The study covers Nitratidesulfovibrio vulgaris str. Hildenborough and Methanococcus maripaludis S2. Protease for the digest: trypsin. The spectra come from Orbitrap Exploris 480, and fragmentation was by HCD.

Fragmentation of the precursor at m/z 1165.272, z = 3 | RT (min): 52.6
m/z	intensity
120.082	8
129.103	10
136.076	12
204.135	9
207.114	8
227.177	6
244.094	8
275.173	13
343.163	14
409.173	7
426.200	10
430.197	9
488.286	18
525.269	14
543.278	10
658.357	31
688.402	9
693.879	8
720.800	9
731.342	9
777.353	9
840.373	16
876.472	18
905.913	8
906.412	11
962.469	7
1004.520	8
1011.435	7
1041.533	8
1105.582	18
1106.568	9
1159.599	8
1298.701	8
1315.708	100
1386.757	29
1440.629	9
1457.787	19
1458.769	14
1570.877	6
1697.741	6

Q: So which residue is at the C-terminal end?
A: K (lysine).

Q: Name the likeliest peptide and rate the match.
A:
1. GGEVSIGMDESSQYLSGLLLAAPLTQGMTVNVAGK - 0.90

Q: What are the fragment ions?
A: y2 (204.14), y3 (275.17), y5 (488.29), y7 (688.40), y9 (876.47), y10 (1004.52), y11 (1105.58), y13 (1315.71), y13^2 (658.36), y14 (1386.76), y14^2 (693.88), y15 (1457.79), y16 (1570.88), b3 (244.09), b4 (343.16), b5 (430.20), b6 (543.28), b8 (731.34), b17 (1697.74), y1-H2O (129.10), y13-NH3 (1298.70), b6-H2O (525.27), parent-NH3^3 (1159.60), int(LL) (227.18), imm(Y) (136.08)

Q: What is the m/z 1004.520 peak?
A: The ion y10 accounts for m/z 1004.520: the last 10 residues (QGMTVNVAGK), charge 1+.

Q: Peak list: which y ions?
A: y2, y3, y5, y7, y9, y10, y11, y13, y14, y15 and y16.